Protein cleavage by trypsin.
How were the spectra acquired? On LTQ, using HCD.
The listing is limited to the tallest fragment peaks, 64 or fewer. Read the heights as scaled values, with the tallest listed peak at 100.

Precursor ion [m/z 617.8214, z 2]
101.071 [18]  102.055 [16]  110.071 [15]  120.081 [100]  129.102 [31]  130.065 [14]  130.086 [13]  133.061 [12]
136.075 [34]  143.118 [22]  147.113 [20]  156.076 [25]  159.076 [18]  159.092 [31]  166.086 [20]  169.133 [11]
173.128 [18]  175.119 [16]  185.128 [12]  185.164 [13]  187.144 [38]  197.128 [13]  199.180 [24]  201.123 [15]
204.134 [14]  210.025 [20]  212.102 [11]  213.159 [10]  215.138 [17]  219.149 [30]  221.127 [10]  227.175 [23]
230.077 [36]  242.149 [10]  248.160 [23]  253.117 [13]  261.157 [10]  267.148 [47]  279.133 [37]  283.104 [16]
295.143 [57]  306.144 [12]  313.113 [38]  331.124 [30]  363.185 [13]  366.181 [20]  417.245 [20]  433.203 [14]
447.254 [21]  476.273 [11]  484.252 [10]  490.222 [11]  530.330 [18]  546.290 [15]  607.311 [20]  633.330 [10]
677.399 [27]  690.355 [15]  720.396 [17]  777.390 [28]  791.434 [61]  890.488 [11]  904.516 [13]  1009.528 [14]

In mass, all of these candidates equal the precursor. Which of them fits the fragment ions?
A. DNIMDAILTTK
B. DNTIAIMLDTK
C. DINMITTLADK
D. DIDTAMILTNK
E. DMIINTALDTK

Best fit: B

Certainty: 0.99
Fragment assignments: 129.102 -> y1-H2O+, 130.086 -> y1-NH3+, 147.113 -> y1+, 230.077 -> b2+, 248.160 -> y2+, 313.113 -> b3-H2O+, 331.124 -> b3+, 363.185 -> y3+, 476.273 -> y4+, 607.311 -> y5+, 720.396 -> y6+, 791.434 -> y7+, 904.516 -> y8+